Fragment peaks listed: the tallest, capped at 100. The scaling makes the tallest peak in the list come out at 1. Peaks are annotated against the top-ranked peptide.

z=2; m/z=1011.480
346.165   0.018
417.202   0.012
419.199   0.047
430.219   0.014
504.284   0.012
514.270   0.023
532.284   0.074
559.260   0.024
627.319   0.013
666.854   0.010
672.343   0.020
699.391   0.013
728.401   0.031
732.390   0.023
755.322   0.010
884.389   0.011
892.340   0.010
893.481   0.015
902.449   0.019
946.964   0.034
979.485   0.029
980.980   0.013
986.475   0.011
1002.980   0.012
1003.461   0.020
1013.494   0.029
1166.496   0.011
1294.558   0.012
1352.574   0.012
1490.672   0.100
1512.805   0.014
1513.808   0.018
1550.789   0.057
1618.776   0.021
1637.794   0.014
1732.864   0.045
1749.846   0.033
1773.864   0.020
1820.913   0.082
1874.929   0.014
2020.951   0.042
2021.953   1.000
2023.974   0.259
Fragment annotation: 1166.496 (y11), 1294.558 (y13), 1490.672 (y15), 1773.864 (y18), 1874.929 (y19), 419.199 (b4), 532.284 (b5), 728.401 (b7), 514.270 (b5-H2O), 504.284 (a5), 979.485 (prec-CH4SO++), 1002.980 (prec-NH3++), 2021.953 (prec)
Best match: M[Oxidation]TLGLPVGAVMNC[Carbamidomethyl]ADNSGAK
Estimated confidence: 0.90
PTMs: oxidation on M1 and carbamidomethylation on C13 | Elemental formula: C82H140N24O29S3 | Calculated mass: 2020.9380 Da | Cleavages seen: 6 of 19 | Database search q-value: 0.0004 | From protein: 60S ribosomal protein L23 (AM587_10015203, W2M0G9) | Protein positions: 17-36 | Species: Phytophthora nicotianae

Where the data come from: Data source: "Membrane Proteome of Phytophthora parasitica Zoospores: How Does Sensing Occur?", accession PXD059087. Organism of origin: Phytophthora nicotianae. Conditions of this sample: material: zoospore flagella membrane fraction; time: zoospore stage; medium: V8 liquid medium, then 2% water agar for 7 days, zoospores released in water; extract: membrane-enriched (Mem-PER), SDS-PAGE gel band in-gel tryptic digest. The enzyme used for digestion was trypsin. The experiment used timsTOF Pro as its mass spectrometer.